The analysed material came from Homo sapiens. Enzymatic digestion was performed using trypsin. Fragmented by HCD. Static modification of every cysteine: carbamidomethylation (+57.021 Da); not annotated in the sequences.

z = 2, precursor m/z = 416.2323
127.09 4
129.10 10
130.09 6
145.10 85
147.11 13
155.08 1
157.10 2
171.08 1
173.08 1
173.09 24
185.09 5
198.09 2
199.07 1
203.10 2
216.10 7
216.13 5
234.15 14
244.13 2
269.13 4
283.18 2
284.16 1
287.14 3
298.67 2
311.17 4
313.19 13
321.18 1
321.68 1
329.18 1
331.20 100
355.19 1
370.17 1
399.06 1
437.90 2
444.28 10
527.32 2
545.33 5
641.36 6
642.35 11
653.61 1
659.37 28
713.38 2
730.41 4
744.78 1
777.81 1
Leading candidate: TANTLPSK
Match probability: 0.99
Formula: C35H62N10O13 | Monoisotopic mass: 830.4498 Da | Mass error: +0.3 ppm | Backbone bonds with an ion: 7 of 7 | Observed mass: 830.450 Da
Fragment annotation: 129.10 y1-H2O; 130.09 y1-NH3; 145.10 a2; 147.11 y1; 155.08 b2-H2O; 157.10 int. PS-CO; 173.09 b2; 185.09 int. PS; 198.09 int. NT-H2O; 216.10 int. NT; 216.13 y2-H2O; 234.15 y2; 269.13 b3-H2O; 287.14 b3; 311.17 int. NTL-H2O; 313.19 y3-H2O; 321.18 y6-H2O^2; 321.68 y6-NH3^2; 329.18 int. NTL; 331.20 y3; 370.17 b4-H2O; 444.28 y4; 527.32 y5-H2O; 545.33 y5; 641.36 y6-H2O; 642.35 y6-NH3; 659.37 y6; 713.38 y7-NH3; 730.41 y7